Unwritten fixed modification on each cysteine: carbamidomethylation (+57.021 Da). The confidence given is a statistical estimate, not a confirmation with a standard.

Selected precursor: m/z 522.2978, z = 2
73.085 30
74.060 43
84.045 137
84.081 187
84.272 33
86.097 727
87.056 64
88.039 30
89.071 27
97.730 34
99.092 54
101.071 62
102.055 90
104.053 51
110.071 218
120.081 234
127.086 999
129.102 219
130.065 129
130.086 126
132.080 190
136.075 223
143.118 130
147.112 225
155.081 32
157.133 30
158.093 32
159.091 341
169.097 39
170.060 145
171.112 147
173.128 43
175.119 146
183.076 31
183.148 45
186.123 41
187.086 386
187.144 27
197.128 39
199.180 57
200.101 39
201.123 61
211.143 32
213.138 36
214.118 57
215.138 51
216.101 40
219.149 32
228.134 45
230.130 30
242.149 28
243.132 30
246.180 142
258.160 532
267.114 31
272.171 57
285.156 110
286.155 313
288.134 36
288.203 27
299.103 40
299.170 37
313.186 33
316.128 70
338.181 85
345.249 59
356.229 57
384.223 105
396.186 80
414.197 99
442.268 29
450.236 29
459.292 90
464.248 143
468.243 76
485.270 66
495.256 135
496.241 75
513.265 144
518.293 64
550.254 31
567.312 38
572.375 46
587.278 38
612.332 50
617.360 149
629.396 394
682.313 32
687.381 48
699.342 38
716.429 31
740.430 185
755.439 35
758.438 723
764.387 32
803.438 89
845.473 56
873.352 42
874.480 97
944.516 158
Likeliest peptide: VWEGLNVVK (confidence 0.99)
Mods: none | Formula: C49H78N12O13 | Error: -0.1 ppm | Backbone bonds with an ion: 8 of 8 | Precursor neutral mass: 1042.581 Da | Specificity: one end was not made by the enzyme
Annotation:
y1 147.112
y2 246.180
y3 345.249
y4 459.292
y5 572.375
y6 629.396
y7 758.438
y8 944.516
b2 286.155
b6 699.342
y1-H2O 129.102
y1-NH3 130.086
y4-NH3 442.268
y7-H2O 740.430
y8-NH3++ 464.248
b6-NH3 682.313
a2 258.160
int(GLN) 285.156
int(NVV) 313.186
int(GLNV) 384.223
int(EGLN) 414.197
immonium E-H2O 84.045
immonium K-NH3 84.081
immonium L/I 86.097
immonium N 87.056
immonium E 102.055
immonium W 159.091

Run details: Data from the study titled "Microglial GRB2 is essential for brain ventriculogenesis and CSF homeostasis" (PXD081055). The sample is from Mus musculus. Recorded for this sample: material: whole brain; genotype: wild type (Grb2 fl/fl control). Proteolysis: trypsin. Mass spectrometer: Q Exactive Plus. Fragmentation method: HCD.